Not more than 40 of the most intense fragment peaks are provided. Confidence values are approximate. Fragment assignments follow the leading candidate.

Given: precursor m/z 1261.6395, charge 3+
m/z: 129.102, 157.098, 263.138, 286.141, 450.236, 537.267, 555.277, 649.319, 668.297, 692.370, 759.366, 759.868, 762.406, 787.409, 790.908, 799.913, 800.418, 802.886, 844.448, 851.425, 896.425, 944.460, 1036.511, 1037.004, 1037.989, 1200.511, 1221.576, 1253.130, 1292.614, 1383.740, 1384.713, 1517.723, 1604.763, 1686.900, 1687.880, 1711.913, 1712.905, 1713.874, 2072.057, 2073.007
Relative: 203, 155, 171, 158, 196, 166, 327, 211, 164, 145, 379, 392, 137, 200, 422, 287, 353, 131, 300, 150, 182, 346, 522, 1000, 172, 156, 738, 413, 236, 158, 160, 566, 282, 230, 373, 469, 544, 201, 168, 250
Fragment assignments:
- y(20)(2+) iso1, 1037.004
- y(10), 1221.576
- y(14), 1517.723
- b(16) iso1, 1712.905
- y(20)(2+), 1036.511
- b(16), 1711.913
- b(15)-H2O(2+), 790.908
- y(14)(2+) iso1, 759.868
- y(14)(2+), 759.366
- b(15)(2+) iso1, 800.418
- y(18)(2+), 944.460
- int(PSPSVS), 555.277
- b(15)(2+), 799.913
- y(15), 1604.763
- y(11), 1292.614
- a(2), 129.102
- b(7), 787.409
- y(7), 896.425
- y(5), 668.297
- b(3), 286.141
- b(13), 1383.740
- b(2), 157.098
- b(13)(2+), 692.370
- y(15)(2+), 802.886
Peptide call: GVEFPTRPGESLINTIPSPSVSPGAAPEVVESNYER [probable]
Elemental formula: C166H260N44O57
Monoisotopic mass: 3781.8799 Da
Backbone bonds with an ion: 13 of 35
Source protein: Tetratricopeptide TPR_2 repeat protein (Amuc_1943, B2UNP0)
Location: 151-186
Organism: Akkermansia muciniphila

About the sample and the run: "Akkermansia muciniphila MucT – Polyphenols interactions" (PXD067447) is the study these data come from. Material from Akkermansia muciniphila ATCC BAA-835 was analysed. Sample conditions: strain: MucT (ATCC BAA-835); material: cells; medium: basal medium; treatment: vehicle control; time: 12 h. Proteolytic enzyme: trypsin. MS instrument: Orbitrap Exploris 480 | fragmentation: HCD.